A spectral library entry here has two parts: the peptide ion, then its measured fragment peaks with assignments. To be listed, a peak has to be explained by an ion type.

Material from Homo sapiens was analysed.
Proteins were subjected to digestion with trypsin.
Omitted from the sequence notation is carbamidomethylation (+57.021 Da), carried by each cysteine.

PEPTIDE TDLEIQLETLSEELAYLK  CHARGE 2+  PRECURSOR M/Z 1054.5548
129.102 20 y1-18
136.076 17 Imm-Y
147.113 12 y1
187.142 8 internal-TL-28
201.123 10 internal-LS
215.138 11 internal-TL
217.082 32 b2
225.123 13 internal-LE-18
242.151 13 internal-IQ
243.134 28 internal-LE
260.196 11 y2
330.165 42 b3
358.162 15 internal-DLE
371.190 9 internal-EIQ
423.262 24 y3
441.197 22 b4-18
459.208 100 b4
494.293 17 y4
544.299 19 a5
572.289 15 b5
607.380 11 y5
682.343 10 b6-18
700.346 24 b6
736.425 12 y6
813.435 9 b7
865.456 14 y7
952.504 60 y8
1065.579 21 y9
1166.623 51 y10
1277.676 14 y11-18
1295.675 88 y11
1408.750 74 y12
1519.803 22 y13-17
1536.796 38 y13
1649.892 23 y14
Probability correct: 0.99

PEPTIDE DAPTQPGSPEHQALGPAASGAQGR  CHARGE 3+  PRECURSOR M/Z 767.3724
127.087 2 internal-PG-28
141.103 1 internal-AP-28
155.081 1 internal-PG
159.077 3 a2
169.097 1 internal-AP
171.113 4 internal-LG
175.119 3 y1
181.097 5 internal-PT-18
187.071 1 b2
199.107 6 internal-PT
230.114 2 internal-TQ
266.117 1 b3-18
284.125 2 b3
309.156 13 internal-PTQ-18
327.167 14 internal-PTQ
367.162 3 b4-18
384.187 1 internal-TQPG
385.172 2 b4
436.223 2 y10(2+)
468.208 2 internal-PGSPE
488.257 3 y5
495.222 2 b5-18
513.235 3 b5
563.261 1 internal-PEHQA
575.289 8 y6
605.267 4 internal-PGSPEH
646.326 7 y7
676.337 2 internal-PEHQAL
717.364 5 y8
773.890 6 y16(2+)
814.416 23 y9
836.902 1 y18-18(2+)
871.437 32 y10
885.442 4 y19-18(2+)
949.474 2 y20-18(2+)
984.521 14 y11
1055.563 16 y12
1183.621 9 y13
1320.672 12 y14
1486.693 1 b15
1615.800 3 y17-18
1633.812 3 y17
1690.836 4 y18
1770.860 8 y19-17
1787.874 100 y19
1898.901 10 y20-17
2016.985 6 y21
2114.035 2 y22
Probability correct: 0.99

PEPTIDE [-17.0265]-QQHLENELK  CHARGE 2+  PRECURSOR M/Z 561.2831
129.102 100 y1-18
130.087 36 y1-17
147.113 66 y1
240.100 11 b2
260.196 50 y2
377.157 29 b3
441.742 14 y7(2+)
552.275 12 p-18(2+)
619.285 14 b5
632.324 18 y5
733.318 32 b6
745.402 31 y6
862.366 31 b7
Probability correct: 0.99